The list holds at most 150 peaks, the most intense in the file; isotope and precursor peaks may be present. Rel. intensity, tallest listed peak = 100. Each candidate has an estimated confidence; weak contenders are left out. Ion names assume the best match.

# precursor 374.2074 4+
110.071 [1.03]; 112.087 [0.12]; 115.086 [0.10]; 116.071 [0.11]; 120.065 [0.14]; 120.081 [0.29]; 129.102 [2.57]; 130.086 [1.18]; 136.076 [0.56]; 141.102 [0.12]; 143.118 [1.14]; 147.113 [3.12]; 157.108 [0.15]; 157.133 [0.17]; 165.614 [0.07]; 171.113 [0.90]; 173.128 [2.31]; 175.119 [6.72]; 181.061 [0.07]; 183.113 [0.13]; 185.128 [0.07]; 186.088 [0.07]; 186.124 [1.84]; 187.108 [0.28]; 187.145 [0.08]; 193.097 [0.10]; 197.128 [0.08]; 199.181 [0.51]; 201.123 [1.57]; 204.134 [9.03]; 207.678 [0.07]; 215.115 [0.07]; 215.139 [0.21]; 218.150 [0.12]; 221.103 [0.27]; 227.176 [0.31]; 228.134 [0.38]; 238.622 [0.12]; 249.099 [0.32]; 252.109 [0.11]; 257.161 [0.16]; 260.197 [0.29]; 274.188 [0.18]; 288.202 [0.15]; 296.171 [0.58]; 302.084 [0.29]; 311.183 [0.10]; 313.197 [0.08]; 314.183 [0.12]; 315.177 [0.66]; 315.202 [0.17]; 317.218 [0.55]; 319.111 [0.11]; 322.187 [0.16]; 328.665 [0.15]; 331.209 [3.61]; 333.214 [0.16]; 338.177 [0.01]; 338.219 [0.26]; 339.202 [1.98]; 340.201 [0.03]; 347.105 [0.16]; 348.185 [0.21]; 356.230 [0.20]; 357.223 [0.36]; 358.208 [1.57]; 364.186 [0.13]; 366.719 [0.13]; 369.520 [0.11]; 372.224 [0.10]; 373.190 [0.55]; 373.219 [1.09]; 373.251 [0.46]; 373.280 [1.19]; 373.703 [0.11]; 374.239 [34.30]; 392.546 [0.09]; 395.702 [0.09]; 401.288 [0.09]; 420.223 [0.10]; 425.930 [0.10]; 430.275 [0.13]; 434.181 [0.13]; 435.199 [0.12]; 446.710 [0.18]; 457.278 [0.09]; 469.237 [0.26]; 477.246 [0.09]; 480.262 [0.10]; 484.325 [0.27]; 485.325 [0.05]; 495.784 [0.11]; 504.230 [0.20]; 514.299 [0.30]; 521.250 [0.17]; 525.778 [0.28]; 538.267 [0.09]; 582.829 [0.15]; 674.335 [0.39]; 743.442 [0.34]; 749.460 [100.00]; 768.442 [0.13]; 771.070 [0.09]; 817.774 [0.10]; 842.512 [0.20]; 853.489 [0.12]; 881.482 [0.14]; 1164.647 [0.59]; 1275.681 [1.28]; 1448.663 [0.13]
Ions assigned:
110.071 H immonium
112.087 R-NH3 immonium
129.102 y1-H2O
130.086 y1-NH3
147.113 y1
173.128 a2
183.113 b2-H2O
201.123 b2
372.224 y6++
457.278 y8++
514.299 y9++
582.829 y10++
743.442 y6
842.512 y7
1164.647 y10
1275.681 y11-H2O
Leading candidate: SLEHNAVTRPLEK
Match probability: 60%
Next best: KGEIHALLGENGAGK (10%); something unlisted (30%)
Precursor neutral mass: 1492.800 Da

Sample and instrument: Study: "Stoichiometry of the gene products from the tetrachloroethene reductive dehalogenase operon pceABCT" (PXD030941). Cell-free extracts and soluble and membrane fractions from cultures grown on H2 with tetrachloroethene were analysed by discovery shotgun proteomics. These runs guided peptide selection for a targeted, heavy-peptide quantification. The peptides result from digestion with trypsin. Spectra were acquired on Orbitrap Exploris 480.